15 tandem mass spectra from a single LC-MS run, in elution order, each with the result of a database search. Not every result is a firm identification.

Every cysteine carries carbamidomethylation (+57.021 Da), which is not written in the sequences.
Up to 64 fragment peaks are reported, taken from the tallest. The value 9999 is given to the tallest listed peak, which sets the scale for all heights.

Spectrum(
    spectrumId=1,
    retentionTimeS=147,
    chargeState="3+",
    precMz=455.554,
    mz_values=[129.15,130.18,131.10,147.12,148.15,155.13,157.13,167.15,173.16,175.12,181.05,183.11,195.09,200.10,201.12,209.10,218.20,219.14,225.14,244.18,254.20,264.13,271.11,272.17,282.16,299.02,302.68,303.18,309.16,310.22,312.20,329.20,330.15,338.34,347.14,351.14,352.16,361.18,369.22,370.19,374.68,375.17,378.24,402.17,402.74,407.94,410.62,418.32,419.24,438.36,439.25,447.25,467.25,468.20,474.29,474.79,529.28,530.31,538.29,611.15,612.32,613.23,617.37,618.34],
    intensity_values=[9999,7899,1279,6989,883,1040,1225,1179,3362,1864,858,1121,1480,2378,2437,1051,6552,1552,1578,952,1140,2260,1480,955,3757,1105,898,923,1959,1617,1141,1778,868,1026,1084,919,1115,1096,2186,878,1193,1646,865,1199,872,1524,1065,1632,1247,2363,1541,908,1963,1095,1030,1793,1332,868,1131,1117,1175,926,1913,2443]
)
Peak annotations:
m/z 129.15: a2
m/z 157.13: b2 or y1-H2O
m/z 175.12: y1
m/z 309.16: b6++ or y5++
m/z 374.68: y6++ or b7++
m/z 418.32: y7++
m/z 617.37: y5 or b6
Sequence: GVMLESMEAELR (98%)
Elemental formula: C56H97N15O20S2; Bond coverage: 2 of 11; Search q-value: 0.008

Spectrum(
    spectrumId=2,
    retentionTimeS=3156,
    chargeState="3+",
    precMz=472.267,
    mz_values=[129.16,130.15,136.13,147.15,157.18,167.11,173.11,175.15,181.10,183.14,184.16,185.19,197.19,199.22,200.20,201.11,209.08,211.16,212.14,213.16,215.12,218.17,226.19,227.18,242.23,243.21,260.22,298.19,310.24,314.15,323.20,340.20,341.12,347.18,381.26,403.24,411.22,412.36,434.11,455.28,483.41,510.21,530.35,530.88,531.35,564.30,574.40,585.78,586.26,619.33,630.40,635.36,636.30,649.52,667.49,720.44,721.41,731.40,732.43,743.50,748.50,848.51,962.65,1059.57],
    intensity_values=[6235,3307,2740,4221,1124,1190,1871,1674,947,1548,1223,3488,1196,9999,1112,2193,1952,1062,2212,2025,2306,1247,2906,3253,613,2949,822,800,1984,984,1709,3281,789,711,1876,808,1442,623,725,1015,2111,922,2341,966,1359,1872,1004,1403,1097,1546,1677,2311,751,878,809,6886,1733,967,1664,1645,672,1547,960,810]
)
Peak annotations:
m/z 129.16: y1-H2O
m/z 136.13: immonium Y
m/z 147.15: y1
m/z 199.22: a2
m/z 227.18: b2
m/z 310.24: y2
m/z 381.26: y3
m/z 510.21: y4
m/z 530.35: y9++
m/z 720.44: y6
m/z 721.41: y6 isotope
m/z 848.51: y7
m/z 962.65: y8
m/z 1059.57: y9
Sequence: LLEPNKPIEAYK (99%)
Elemental formula: C66H107N15O19; Bond coverage: 9 of 11; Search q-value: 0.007

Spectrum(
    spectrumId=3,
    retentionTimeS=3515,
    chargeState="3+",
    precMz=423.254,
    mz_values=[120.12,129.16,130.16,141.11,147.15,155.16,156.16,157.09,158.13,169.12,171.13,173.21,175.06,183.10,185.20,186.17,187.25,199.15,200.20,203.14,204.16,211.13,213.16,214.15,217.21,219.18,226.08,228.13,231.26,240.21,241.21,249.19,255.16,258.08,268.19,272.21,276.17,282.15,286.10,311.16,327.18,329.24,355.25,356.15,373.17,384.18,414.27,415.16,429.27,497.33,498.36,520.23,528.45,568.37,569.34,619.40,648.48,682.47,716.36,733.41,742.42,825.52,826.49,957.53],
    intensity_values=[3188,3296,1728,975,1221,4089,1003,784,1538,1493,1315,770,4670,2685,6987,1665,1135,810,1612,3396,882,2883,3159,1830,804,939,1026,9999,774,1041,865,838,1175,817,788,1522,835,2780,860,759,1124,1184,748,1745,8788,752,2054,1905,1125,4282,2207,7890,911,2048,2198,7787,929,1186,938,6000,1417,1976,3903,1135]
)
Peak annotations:
m/z 158.13: y1-NH3
m/z 175.06: y1
m/z 185.20: a2
m/z 213.16: b2
m/z 228.13: y6+++
m/z 249.19: y4++
m/z 255.16: y2-NH3
m/z 272.21: y2
m/z 497.33: y4
m/z 528.45: y10++
m/z 568.37: y5
m/z 569.34: b6-H2O
m/z 825.52: y8
Sequence: VLVMGSLAPKPR (99%)
Elemental formula: C57H102N16O14S; Bond coverage: 7 of 11; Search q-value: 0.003

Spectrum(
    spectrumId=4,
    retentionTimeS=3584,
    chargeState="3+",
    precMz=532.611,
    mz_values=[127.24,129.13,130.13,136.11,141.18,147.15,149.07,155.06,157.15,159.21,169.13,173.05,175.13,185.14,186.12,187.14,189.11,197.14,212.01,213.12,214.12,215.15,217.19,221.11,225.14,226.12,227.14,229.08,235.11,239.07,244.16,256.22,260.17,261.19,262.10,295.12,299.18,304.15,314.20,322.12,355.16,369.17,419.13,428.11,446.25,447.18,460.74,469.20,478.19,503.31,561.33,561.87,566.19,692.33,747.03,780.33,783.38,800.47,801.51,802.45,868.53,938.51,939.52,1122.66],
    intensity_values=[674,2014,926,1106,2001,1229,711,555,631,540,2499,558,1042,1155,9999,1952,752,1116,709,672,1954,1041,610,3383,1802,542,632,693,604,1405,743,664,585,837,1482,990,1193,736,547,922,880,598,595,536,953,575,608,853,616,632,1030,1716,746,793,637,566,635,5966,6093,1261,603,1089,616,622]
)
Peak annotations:
m/z 157.15: y1-H2O
m/z 175.13: y1
m/z 186.12: a2
m/z 197.14: b2-NH3
m/z 214.12: b2
m/z 446.25: y4
m/z 469.20: y9++
m/z 561.33: y11++
m/z 800.47: y8
Sequence: NVFNPSHPGTVITGR (99%)
Elemental formula: C70H110N22O21; Bond coverage: 6 of 14; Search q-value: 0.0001

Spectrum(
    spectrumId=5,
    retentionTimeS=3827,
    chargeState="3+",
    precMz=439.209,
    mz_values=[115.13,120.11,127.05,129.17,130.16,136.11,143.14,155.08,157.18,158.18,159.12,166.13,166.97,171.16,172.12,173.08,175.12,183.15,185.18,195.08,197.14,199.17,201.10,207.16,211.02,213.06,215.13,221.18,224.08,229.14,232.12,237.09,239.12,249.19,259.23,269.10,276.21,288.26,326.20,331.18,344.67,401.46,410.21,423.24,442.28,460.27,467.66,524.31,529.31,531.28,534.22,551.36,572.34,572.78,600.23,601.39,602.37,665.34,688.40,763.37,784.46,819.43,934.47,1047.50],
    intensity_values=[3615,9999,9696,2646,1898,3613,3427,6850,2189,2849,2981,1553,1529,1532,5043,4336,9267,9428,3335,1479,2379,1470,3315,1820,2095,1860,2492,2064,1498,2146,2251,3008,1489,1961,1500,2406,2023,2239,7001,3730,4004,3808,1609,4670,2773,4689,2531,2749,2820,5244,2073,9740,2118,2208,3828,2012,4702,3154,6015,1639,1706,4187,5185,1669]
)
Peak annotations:
m/z 120.11: immonium F
m/z 155.08: b2-NH3
m/z 157.18: y1-H2O
m/z 172.12: b2
m/z 175.12: y1
m/z 249.19: b5++
m/z 269.10: b3
m/z 276.21: y2
m/z 344.67: y5++
m/z 410.21: y6++
m/z 423.24: y3
m/z 467.66: y7++
m/z 524.31: y8++
m/z 551.36: y4
m/z 572.78: y9++
m/z 688.40: y5
m/z 819.43: y6
m/z 934.47: y7
m/z 1047.50: y8
Sequence: GNPLDMHQFTR (99%)
Elemental formula: C56H86N18O17S; Bond coverage: 9 of 10; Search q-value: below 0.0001

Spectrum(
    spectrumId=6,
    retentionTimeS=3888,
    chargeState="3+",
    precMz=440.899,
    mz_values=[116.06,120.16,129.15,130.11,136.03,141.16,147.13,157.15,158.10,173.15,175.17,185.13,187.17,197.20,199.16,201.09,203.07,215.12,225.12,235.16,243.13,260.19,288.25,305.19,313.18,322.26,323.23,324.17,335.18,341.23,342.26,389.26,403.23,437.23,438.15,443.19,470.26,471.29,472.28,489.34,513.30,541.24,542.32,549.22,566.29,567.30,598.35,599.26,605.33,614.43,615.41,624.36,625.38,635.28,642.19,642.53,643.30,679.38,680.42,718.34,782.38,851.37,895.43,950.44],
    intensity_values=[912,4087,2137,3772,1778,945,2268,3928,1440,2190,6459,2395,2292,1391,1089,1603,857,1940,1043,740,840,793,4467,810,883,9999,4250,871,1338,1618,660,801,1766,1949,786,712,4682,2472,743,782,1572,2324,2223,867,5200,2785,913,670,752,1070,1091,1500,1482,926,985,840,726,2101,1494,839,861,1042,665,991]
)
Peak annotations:
m/z 120.16: immonium F
m/z 129.15: a1
m/z 157.15: y1-H2O
m/z 175.17: y1
m/z 305.19: y2-NH3
m/z 322.26: y2
m/z 341.23: b3
m/z 437.23: y3
m/z 438.15: y3 isotope
m/z 443.19: b8++
m/z 470.26: b4
m/z 541.24: b5
m/z 549.22: y4-NH3
m/z 566.29: y4
m/z 624.36: b6-H2O
m/z 679.38: y5
m/z 851.37: y7
Sequence: RLAEATLEDFR (99%)
Elemental formula: C57H93N17O19; Bond coverage: 8 of 10; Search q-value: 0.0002

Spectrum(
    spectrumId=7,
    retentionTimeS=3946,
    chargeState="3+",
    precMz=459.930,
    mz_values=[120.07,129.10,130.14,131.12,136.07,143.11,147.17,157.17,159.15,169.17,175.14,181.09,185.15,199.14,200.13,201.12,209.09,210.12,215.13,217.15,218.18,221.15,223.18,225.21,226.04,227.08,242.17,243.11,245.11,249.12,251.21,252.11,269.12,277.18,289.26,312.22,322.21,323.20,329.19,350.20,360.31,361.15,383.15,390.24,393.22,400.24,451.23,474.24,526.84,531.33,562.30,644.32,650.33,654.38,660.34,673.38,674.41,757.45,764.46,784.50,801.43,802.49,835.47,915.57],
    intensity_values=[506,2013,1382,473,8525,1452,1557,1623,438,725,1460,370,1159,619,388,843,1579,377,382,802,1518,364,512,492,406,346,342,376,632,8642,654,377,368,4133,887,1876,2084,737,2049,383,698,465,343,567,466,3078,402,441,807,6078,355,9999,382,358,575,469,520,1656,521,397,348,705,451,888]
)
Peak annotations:
m/z 129.10: y1-H2O
m/z 143.11: b2
m/z 147.17: y1
m/z 201.12: y2-NH3
m/z 218.18: y2
m/z 289.26: y3
m/z 360.31: y4
m/z 673.38: y7
m/z 801.43: y8
Sequence: AAIAHLQAELAAAK (90%)
Elemental formula: C61H104N18O18; Bond coverage: 7 of 13; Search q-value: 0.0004

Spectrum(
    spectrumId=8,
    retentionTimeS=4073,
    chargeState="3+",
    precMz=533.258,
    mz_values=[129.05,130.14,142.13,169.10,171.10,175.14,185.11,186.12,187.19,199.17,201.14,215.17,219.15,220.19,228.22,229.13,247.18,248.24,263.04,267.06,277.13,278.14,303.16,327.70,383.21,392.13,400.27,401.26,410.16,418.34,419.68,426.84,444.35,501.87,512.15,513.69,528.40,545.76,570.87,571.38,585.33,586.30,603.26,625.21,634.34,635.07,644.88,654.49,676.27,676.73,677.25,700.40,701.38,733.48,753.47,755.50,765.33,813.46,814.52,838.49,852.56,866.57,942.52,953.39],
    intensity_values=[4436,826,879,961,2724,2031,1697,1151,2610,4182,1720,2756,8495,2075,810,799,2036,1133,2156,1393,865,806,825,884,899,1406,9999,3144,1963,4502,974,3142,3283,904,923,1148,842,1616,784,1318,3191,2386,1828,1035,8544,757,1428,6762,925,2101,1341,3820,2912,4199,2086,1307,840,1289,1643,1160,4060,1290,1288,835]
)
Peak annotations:
m/z 175.14: y1
m/z 215.17: y2-NH3
m/z 219.15: a2
m/z 247.18: b2
m/z 303.16: y3
m/z 383.21: y4-NH3
m/z 400.27: y4
m/z 401.26: y4 isotope
m/z 528.40: y5
m/z 545.76: y10++
m/z 585.33: y6
m/z 603.26: y11++
m/z 676.27: y12++
m/z 700.40: y7
m/z 813.46: y8
m/z 942.52: y9
Sequence: VFFDM[Oxidation]EIDGKPAGR (99%)
Elemental formula: C71H108N18O22S; Bond coverage: 11 of 13; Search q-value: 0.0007

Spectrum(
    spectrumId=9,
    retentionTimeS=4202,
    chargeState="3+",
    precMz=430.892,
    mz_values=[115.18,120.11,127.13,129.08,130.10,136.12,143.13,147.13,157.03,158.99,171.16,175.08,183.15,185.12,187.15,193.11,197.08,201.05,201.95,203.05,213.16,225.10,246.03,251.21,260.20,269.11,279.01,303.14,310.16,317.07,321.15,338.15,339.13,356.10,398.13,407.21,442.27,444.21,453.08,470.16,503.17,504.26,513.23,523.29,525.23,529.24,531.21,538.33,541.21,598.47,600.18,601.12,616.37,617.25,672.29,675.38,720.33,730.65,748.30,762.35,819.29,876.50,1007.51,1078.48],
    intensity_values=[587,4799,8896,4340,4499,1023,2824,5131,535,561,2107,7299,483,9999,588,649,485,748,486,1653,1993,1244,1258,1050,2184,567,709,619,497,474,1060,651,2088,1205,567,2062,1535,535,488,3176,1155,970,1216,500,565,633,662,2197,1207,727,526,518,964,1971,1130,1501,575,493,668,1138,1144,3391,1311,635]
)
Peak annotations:
m/z 120.11: immonium F
m/z 129.08: y1-H2O
m/z 130.10: y1-NH3
m/z 147.13: y1
m/z 185.12: a2
m/z 213.16: b2
m/z 260.20: y2
m/z 338.15: y5++
m/z 407.21: y3
m/z 529.24: b5
m/z 538.33: y4
m/z 616.37: b6
m/z 675.38: y5
m/z 762.35: y6
m/z 876.50: y7
m/z 1007.51: y8
m/z 1078.48: y9
Sequence: IVAMNSHMFLK (99%)
Elemental formula: C58H95N15O14S2; Bond coverage: 9 of 10; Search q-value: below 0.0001

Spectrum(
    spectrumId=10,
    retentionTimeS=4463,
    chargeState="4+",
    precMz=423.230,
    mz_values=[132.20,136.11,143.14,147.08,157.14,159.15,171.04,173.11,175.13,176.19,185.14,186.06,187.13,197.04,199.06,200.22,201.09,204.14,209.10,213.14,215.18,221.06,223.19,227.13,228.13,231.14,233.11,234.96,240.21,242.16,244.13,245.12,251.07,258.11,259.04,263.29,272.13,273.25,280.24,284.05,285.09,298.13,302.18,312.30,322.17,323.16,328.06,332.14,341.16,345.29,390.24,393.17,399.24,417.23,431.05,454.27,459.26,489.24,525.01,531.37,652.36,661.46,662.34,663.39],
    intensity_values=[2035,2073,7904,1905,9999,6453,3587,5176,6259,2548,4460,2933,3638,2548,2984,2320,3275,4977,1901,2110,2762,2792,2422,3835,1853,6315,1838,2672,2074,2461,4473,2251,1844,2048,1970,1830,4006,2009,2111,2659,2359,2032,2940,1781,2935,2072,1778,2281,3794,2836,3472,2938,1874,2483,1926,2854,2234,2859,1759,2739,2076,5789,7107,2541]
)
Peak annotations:
m/z 147.08: y1
m/z 204.14: y2
m/z 221.06: a2
m/z 302.18: b3-H2O or b6++
m/z 341.16: y3
m/z 417.23: b4
m/z 454.27: y4
m/z 459.26: y9++
m/z 662.34: y6
m/z 663.39: y6 isotope
Sequence: FTAPEGAVAAIHAIHGK (99%)
Elemental formula: C77H120N22O21; Bond coverage: 7 of 16; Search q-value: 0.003

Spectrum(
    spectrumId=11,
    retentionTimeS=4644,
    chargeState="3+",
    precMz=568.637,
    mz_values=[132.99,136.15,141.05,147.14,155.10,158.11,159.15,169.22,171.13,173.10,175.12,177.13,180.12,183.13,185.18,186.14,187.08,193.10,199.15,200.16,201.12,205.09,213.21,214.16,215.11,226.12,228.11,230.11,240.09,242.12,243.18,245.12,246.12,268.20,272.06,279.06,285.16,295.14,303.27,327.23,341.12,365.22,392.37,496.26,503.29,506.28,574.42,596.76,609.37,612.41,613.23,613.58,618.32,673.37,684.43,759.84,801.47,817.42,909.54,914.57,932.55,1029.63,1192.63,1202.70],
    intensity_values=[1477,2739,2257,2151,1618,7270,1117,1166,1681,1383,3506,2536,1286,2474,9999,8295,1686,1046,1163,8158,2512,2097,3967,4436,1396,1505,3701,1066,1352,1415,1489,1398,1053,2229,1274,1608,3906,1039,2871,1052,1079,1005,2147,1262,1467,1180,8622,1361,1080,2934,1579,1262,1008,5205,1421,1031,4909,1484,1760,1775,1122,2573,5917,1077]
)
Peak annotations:
m/z 136.15: immonium Y
m/z 158.11: a2
m/z 175.12: y1
m/z 200.16: b4++
m/z 268.20: b3-NH3 or y7+++
m/z 285.16: b3
m/z 303.27: y2
m/z 503.29: y4
m/z 574.42: y5
m/z 596.76: y10++
m/z 673.37: y6
m/z 759.84: y13++
m/z 801.47: y7
m/z 914.57: y8
m/z 1029.63: y9
m/z 1192.63: y10
Sequence: NAVNIYDLQVAAEKR (99%)
Elemental formula: C74H122N22O24; Bond coverage: 12 of 14; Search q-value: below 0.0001

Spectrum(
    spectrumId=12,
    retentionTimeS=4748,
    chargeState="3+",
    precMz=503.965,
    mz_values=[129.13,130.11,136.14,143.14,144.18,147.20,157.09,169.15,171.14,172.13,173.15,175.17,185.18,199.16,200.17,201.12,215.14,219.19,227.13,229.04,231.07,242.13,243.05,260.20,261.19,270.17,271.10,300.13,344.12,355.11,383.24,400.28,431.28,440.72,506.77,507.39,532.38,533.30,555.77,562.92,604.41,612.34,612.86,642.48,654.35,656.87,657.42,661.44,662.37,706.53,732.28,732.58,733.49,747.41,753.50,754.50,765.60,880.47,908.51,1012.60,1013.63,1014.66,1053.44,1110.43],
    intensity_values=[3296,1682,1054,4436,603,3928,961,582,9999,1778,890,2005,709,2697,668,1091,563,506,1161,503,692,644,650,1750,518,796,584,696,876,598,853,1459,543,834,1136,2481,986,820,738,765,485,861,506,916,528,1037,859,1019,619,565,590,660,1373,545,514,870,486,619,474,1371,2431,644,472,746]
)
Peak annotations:
m/z 143.14: b2
m/z 157.09: y1-H2O
m/z 175.17: y1
m/z 270.17: y2-H2O
m/z 300.13: b8++
m/z 383.24: y3-H2O or b5-NH3
m/z 400.28: b5
m/z 612.34: b13++
Sequence: AAAEGGAARQILLLR (60%)

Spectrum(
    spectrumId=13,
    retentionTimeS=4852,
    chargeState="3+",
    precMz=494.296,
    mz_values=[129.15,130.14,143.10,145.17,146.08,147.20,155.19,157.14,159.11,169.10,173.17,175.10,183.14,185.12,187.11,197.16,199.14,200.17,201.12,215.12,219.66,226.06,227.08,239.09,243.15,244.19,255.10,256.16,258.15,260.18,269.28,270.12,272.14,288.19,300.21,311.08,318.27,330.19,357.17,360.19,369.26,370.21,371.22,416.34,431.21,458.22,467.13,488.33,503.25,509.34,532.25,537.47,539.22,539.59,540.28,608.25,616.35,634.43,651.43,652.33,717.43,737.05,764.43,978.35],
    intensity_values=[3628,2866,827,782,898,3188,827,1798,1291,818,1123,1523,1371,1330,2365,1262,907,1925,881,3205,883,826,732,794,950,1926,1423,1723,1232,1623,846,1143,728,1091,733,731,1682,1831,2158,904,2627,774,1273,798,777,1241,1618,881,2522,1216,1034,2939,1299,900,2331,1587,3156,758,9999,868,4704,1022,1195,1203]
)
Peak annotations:
m/z 147.20: y1
m/z 185.12: b3++
m/z 239.09: b2-NH3
m/z 243.15: y2-NH3
m/z 256.16: b2
m/z 260.18: y2
m/z 269.28: b5++
m/z 369.26: b3
m/z 371.22: y3-NH3
m/z 488.33: precursor-H2O+++
m/z 503.25: y4
m/z 509.34: a5
m/z 537.47: b5
m/z 616.35: y5
m/z 634.43: b6-NH3
m/z 651.43: b6
m/z 652.33: b6 isotope
m/z 717.43: y6
m/z 764.43: b7
Sequence: VRLPANITIDQLK (99%)
Elemental formula: C66H117N19O19; Bond coverage: 9 of 12; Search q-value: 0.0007

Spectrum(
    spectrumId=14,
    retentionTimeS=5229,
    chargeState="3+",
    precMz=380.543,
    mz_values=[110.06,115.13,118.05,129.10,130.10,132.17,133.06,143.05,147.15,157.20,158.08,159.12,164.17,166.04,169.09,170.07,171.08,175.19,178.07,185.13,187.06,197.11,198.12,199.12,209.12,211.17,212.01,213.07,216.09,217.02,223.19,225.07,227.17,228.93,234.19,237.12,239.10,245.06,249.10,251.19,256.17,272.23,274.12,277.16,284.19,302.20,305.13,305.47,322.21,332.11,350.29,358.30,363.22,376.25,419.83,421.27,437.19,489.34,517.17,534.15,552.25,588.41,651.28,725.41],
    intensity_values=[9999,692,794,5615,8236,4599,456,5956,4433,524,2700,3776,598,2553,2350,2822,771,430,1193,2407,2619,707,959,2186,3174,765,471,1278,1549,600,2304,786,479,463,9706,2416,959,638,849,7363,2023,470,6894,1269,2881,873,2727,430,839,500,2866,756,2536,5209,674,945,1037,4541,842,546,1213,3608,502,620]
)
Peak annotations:
m/z 110.06: immonium H
m/z 129.10: y1-H2O
m/z 147.15: y1
m/z 159.12: immonium W
m/z 234.19: y2
m/z 274.12: a2
m/z 284.19: b2-H2O
m/z 302.20: b2
m/z 305.13: y3
m/z 358.30: y4-H2O
m/z 363.22: y7++
m/z 376.25: y4
m/z 419.83: y8++
m/z 489.34: y5
m/z 552.25: b4
m/z 588.41: y6
m/z 651.28: b5
m/z 725.41: y7
Sequence: DWLHVIAASK (99%)
Elemental formula: C53H82N14O14; Bond coverage: 8 of 9; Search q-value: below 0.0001

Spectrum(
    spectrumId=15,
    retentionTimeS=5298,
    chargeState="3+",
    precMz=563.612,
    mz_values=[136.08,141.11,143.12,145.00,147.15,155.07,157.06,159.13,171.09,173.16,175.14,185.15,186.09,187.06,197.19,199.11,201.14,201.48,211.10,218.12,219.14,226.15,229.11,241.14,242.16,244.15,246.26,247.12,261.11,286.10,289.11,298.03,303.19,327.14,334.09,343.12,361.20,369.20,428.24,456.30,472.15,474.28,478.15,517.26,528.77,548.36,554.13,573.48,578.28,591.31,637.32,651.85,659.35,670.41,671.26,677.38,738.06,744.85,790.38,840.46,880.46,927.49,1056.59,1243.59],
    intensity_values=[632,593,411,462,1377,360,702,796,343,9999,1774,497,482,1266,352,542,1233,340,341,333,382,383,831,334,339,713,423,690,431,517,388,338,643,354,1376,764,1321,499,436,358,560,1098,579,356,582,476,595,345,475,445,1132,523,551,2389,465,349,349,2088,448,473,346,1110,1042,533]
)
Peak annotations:
m/z 147.15: y1
m/z 173.16: a2
m/z 201.14: b2
m/z 229.11: y2-NH3
m/z 246.26: y2
m/z 303.19: y3
m/z 369.20: b4-H2O
m/z 528.77: y9++
m/z 573.48: b10++
m/z 578.28: y10++
m/z 637.32: b11++
m/z 651.85: y11++
m/z 659.35: y6
m/z 744.85: y13++
m/z 790.38: y7
m/z 927.49: y8
m/z 1056.59: y9
Sequence: TVGEFVEHMDQLGVK (99%)
Elemental formula: C74H117N19O24S; Bond coverage: 12 of 14; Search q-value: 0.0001

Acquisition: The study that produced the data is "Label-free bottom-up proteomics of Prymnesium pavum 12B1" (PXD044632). The analysed material came from Prymnesium parvum. Experimental condition: strain: 12B1; material: lyophilized cell pellet; extract: tryptic peptides (urea/SDS lysate). Protease for the digest: trypsin. Mass spectrometer: Orbitrap Fusion. Fragmentation method: HCD. Fragment masses are of low resolution, good to about 0.5 m/z.